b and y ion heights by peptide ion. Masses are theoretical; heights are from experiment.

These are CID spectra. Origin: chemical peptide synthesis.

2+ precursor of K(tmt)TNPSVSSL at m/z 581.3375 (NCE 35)
```text
219.134 (6) "y2"
306.166 (38) "y3"
335.708 (3) "b4 2+"
379.224 (5) "b5 2+"
405.234 (7) "y4"
428.758 (45) "b6 2+"
459.313 (11) "b2"
472.274 (36) "b7 2+"
492.266 (1) "y5"
515.790 (84) "b8 2+"
573.356 (68) "b3"
589.319 (26) "y6"
703.362 (7) "y7"
757.441 (13) "b5"
856.509 (100) "b6"
943.541 (12) "b7"
```

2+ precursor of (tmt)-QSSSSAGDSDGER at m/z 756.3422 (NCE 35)
```text
304.162 (3) "y2"
358.229 (9) "b1"
361.183 (67) "y3"
445.261 (4) "b2"
447.183 (2) "y9 2+"
532.293 (7) "b3"
563.242 (84) "y5"
619.325 (8) "b4"
678.269 (12) "y6"
706.357 (10) "b5"
735.290 (12) "y7"
777.394 (13) "b6"
806.328 (5) "y8"
834.415 (5) "b7"
893.360 (6) "y9"
949.442 (100) "b8"
980.392 (5) "y10"
1036.474 (3) "b9"
1067.424 (5) "y11"
1151.501 (78) "b10"
1154.456 (20) "y12"
1208.523 (2) "b11"
1337.565 (9) "b12"
```

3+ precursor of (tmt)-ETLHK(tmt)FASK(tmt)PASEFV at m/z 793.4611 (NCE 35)
```text
359.213 (15) "b1"
460.260 (18) "b2"
534.334 (65) "b5 2+"
547.308 (3) "y8 2+"
552.266 (3) "y5"
573.345 (28) "b3"
607.869 (60) "b6 2+"
643.387 (58) "b7 2+"
649.319 (55) "y6"
656.361 (35) "y10 2+"
686.903 (25) "b8 2+"
710.403 (33) "b4"
834.990 (53) "y11 2+"
865.532 (100) "b9 2+"
903.519 (47) "y12 2+"
914.058 (8) "b10 2+"
949.577 (8) "b11 2+"
960.061 (18) "y13 2+"
993.093 (3) "b12 2+"
1006.577 (15) "y7"
1010.585 (38) "y14 2+"
1057.614 (18) "b13 2+"
1067.661 (5) "b5"
1093.609 (35) "y8"
1131.148 (3) "b14 2+"
1164.646 (23) "y9"
1214.730 (5) "b6"
1285.767 (5) "b7"
1311.715 (25) "y10"
1372.799 (5) "b8"
```

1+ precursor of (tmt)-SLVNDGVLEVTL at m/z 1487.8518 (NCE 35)
```text
430.286 (4) "b2"
529.355 (10) "b3"
643.398 (12) "b4"
758.425 (94) "b5"
815.446 (20) "b6"
914.514 (50) "b7"
1027.599 (42) "b8"
1156.641 (100) "b9"
1255.710 (88) "b10"
1356.757 (32) "b11"
```

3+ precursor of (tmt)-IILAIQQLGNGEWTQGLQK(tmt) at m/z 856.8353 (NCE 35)
```text
343.254 (6) "b1"
376.276 (56) "y1"
401.753 (3) "y5 2+"
452.277 (3) "y6 2+"
456.338 (14) "b2"
504.334 (69) "y2"
545.316 (14) "y7 2+"
569.422 (19) "b3"
609.838 (3) "y8 2+"
617.418 (22) "y3"
638.348 (8) "y9 2+"
640.460 (28) "b4"
674.440 (100) "y4"
695.370 (11) "y10 2+"
723.881 (22) "y11 2+"
753.544 (56) "b5"
780.423 (14) "y12 2+"
802.498 (42) "y5"
881.602 (31) "b6"
903.546 (58) "y6"
908.481 (6) "y14 2+"
1009.661 (33) "b7"
1057.084 (6) "y17 2+"
1089.625 (42) "y7"
1122.745 (50) "b8"
1179.766 (14) "b9"
1218.668 (6) "y8"
1275.689 (8) "y9"
1293.809 (11) "b10"
1350.831 (3) "b11"
1446.754 (6) "y11"
1479.873 (17) "b12"
1665.953 (3) "b13"
```

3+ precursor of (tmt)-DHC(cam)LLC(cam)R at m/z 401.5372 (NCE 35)
```text
175.119 (6) "y1"
224.620 (1) "y3 2+"
241.632 (23) "b2 2+"
281.163 (3) "y4 2+"
321.647 (83) "b3 2+"
335.150 (23) "y2"
345.197 (15) "b1"
361.178 (64) "y5 2+"
378.189 (37) "b4 2+"
429.707 (10) "y6 2+"
434.731 (7) "b5 2+"
448.234 (100) "y3"
482.256 (73) "b2"
514.746 (2) "b6 2+"
561.318 (47) "y4"
642.287 (6) "b3"
721.348 (16) "y5"
755.371 (1) "b4"
```

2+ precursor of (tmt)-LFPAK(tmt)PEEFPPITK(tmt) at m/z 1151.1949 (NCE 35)
```text
343.254 (4) "b1"
376.276 (7) "y1"
477.323 (18) "y2"
490.323 (20) "b2"
590.407 (3) "y3"
621.387 (1) "b7 2+"
658.413 (7) "b4"
685.908 (5) "b8 2+"
687.460 (17) "y4"
759.442 (6) "b9 2+"
784.513 (93) "y5"
807.968 (8) "b10 2+"
822.492 (10) "y10 2+"
856.495 (1) "b11 2+"
858.011 (1) "y11 2+"
906.537 (82) "y12 2+"
913.037 (4) "b12 2+"
931.581 (32) "y6"
963.561 (8) "b13 2+"
980.071 (60) "y13 2+"
1015.670 (85) "b5"
1060.624 (14) "y7"
1189.667 (2) "y8"
1241.766 (13) "b7"
1286.719 (100) "y9"
1370.808 (25) "b8"
1517.877 (50) "b9"
1614.930 (4) "b10"
1643.977 (7) "y10"
1715.014 (2) "y11"
1812.067 (29) "y12"
1825.066 (8) "b12"
1926.114 (4) "b13"
1959.135 (6) "y13"
```

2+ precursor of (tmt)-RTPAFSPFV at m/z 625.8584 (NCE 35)
```text
265.155 (9) "y2"
328.208 (3) "b4 2+"
362.207 (25) "y3"
386.271 (6) "b1"
401.742 (12) "b5 2+"
445.258 (23) "b6 2+"
449.239 (8) "y4"
487.319 (4) "b2"
493.785 (20) "b7 2+"
567.319 (100) "b8 2+"
584.372 (4) "b3"
596.308 (4) "y5"
655.409 (6) "b4"
764.398 (8) "y7"
802.477 (21) "b5"
865.445 (3) "y8"
889.509 (40) "b6"
1133.630 (3) "b8"
```

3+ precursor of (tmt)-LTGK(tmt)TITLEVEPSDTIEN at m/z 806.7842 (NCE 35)
```text
262.103 (2) "y2"
343.254 (2) "b1"
429.794 (1) "b4 2+"
480.318 (2) "b5 2+"
536.860 (11) "b6 2+"
587.384 (5) "b7 2+"
591.262 (1) "y5"
643.926 (12) "b8 2+"
678.294 (2) "y6"
708.447 (12) "b9 2+"
757.982 (46) "b10 2+"
775.347 (24) "y7"
822.503 (100) "b11 2+"
858.581 (3) "b4"
871.029 (3) "b12 2+"
904.389 (14) "y8"
914.545 (6) "b13 2+"
959.629 (2) "b5"
972.059 (8) "b14 2+"
988.025 (3) "y16 2+"
1003.458 (3) "y9"
1022.583 (14) "b15 2+"
1038.549 (3) "y17 2+"
1079.125 (63) "b16 2+"
1132.500 (6) "y10"
1143.646 (12) "b17 2+"
1346.632 (2) "y12"
```

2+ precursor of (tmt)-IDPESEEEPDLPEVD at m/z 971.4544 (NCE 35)
```text
343.254 (3) "b1"
458.281 (5) "b2"
459.209 (35) "y4"
555.334 (2) "b3"
572.293 (3) "y5"
684.377 (4) "b4"
687.320 (2) "y6"
771.409 (6) "b5"
784.372 (87) "y7"
900.451 (11) "b6"
913.415 (21) "y8"
1029.494 (9) "b7"
1042.458 (4) "y9"
1158.536 (100) "b8"
1171.500 (2) "y10"
1255.589 (2) "b9"
1258.532 (2) "y11"
1370.616 (3) "b10"
1483.700 (66) "b11"
1484.627 (40) "y13"
1599.654 (1) "y14"
```